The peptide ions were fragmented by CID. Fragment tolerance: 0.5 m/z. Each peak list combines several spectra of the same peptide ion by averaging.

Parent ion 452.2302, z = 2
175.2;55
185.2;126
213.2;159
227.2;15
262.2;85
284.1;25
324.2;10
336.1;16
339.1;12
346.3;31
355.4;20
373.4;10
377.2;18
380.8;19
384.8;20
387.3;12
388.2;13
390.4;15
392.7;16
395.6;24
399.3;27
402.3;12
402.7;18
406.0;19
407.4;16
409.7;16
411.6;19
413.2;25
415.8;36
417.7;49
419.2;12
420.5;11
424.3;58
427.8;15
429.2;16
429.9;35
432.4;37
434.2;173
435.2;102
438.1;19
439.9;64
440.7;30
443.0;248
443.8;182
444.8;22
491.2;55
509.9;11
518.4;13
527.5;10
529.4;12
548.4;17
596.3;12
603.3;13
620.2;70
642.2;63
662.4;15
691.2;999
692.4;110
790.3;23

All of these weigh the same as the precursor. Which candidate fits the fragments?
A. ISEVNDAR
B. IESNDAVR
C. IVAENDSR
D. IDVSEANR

The answer is C.

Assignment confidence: 0.99
Fragment annotation: 175.2 y1; 185.2 a2; 213.2 b2; 262.2 y2; 284.1 b3; 346.3 y6 2+; 395.6 y7 2+; 413.2 b4; 443.0 p-H2O 2+; 491.2 y4; 620.2 y5; 642.2 b6; 691.2 y6; 790.3 y7